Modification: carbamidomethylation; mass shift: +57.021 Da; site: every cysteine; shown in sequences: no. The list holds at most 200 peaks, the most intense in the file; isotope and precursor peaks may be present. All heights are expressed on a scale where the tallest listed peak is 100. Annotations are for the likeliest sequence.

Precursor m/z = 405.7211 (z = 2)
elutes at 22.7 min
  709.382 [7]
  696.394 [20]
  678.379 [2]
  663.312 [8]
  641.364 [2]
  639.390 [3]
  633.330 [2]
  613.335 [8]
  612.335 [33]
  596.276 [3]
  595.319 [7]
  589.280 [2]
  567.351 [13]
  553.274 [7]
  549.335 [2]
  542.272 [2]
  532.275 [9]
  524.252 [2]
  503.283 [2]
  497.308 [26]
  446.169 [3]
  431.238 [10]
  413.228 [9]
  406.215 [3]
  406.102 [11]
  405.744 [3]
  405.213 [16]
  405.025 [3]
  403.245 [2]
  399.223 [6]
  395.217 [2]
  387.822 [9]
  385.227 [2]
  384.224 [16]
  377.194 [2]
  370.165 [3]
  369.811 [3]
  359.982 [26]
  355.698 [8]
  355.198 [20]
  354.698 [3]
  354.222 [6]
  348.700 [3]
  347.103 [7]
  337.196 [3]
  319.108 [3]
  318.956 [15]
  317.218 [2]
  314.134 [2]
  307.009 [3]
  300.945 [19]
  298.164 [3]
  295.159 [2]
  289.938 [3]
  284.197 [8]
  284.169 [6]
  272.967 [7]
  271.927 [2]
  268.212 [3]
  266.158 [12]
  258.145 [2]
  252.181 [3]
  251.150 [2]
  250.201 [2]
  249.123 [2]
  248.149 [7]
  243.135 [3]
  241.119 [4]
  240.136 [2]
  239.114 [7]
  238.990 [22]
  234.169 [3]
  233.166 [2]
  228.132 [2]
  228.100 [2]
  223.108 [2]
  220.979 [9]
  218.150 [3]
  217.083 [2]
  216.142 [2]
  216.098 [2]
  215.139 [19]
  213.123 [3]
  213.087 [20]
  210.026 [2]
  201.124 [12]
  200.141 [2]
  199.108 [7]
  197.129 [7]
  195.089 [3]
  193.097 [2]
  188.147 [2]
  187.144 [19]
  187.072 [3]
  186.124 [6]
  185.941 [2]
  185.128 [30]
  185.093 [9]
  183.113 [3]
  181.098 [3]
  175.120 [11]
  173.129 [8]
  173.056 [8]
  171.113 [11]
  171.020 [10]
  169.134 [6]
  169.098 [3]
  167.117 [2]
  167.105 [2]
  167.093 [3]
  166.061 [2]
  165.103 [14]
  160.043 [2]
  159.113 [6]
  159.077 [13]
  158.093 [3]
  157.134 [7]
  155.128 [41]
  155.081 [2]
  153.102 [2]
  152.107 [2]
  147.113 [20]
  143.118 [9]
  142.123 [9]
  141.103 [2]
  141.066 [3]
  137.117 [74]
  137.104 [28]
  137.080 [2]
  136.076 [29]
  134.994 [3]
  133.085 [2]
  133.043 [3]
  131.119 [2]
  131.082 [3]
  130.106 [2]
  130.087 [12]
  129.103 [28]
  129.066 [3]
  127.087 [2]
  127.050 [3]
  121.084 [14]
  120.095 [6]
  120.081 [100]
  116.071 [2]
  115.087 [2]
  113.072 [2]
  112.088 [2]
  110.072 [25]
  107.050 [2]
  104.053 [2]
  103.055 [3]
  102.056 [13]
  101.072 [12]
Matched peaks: 185.13 [y1 +R(+10.01)], 384.22 [y3 +AQ], 497.31 [y4 +I], 612.34 [y5 +D], 709.38 [y6 +P], 355.20 [y6(2+)], 199.11 [b2 +TP], 314.13 [b3 +D], 167.12 [y1-18], 181.10 [b2-18], 171.11 [a2], 101.07 [Q immonium], 355.70 [y6(2+) iso1], 385.23 [y3 iso1], 613.34 [y5 iso1]
Sequence: TPDIAQR(+10.01)
How sure: 75%
Next best: none close

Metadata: Experimental condition: organism: Homo sapiens; hepatitis C virus; strain: Huh7.5; material: cell lysate streptavidin pull-down; extract: biotinylated proteins, streptavidin enrichment, in-gel trypsin digest. Peptides were produced with trypsin as the protease. Acquired on Q Exactive with HCD.